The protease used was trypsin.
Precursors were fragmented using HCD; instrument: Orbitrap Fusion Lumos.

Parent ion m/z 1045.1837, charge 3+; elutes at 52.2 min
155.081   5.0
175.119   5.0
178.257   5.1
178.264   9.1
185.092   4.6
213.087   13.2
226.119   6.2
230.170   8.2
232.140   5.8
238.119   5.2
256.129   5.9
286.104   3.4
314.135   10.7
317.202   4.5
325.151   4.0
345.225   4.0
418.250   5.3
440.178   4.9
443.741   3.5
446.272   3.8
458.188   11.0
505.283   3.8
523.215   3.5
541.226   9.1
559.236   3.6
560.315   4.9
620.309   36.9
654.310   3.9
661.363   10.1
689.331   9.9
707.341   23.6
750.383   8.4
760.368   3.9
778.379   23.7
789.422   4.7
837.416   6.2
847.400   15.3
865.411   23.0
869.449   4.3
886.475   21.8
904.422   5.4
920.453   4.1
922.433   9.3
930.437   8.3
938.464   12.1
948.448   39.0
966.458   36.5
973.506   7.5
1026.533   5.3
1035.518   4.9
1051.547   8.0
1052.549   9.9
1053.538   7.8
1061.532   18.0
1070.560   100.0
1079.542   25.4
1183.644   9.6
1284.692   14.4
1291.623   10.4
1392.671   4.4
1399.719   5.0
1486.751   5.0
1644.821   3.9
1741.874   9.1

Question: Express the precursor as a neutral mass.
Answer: That works out to 3132.529 Da: (m/z − 1.00728) × 3.

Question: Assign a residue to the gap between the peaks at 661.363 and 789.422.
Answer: Observed 128.059, residue mass 128.059, matched to glutamine (Q).

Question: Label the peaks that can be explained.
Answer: 155.081: internal PG, 175.119: y1, 185.092: internal PS, 213.087: internal PD, 226.119: internal PQ, 230.170: intact tag, 232.140: y2, 238.119: internal TPG-H2O, 256.129: internal TPG, 314.135: internal PDT, 317.202: b1, 345.225: y3, 418.250: b2, 443.741: y8++, 446.272: y4, 458.188: internal PGTSD, 505.283: b3, 559.236: internal PGTSDT, 560.315: y5, 620.309: b4, 661.363: y6, 689.331: b5-H2O, 707.341: b5, 750.383: a6, 760.368: b6-H2O, 778.379: b6, 789.422: y7, 837.416: a7, 847.400: b7-H2O, 865.411: b7, 869.449: y8-NH3, 886.475: y8, 938.464: a8, 948.448: b8-H2O, 966.458: b8, 973.506: y9, 1051.547: a9, 1052.549: y10-H2O, 1053.538: y10-NH3, 1061.532: b9-H2O, 1070.560: y10, 1079.542: b9, 1183.644: y11, 1284.692: y12, 1291.623: b11, 1392.671: b12, 1399.719: y13, 1486.751: y14, 1644.821: y16, 1741.874: y17

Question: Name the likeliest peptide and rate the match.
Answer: [TMT6plex]-STSDSASTLPDTPGTSDTLPSPQTNTLGR
Reliability: 99%

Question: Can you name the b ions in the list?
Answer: b1, b2, b3, b4, b5, b6, b7, b8, b9, b11 and b12.

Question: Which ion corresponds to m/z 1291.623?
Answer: The annotation at m/z 1291.623 is b11, which stands for the first 11 residues (STSDSASTLPD), charge 1+.

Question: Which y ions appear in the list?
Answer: y1, y2, y3, y4, y5, y6, y7, y8, y9, y10, y11, y12, y13, y14, y16 and y17.

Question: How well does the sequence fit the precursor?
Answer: Using the theoretical m/z of 1045.1827, one obtains an error of +1.0 ppm.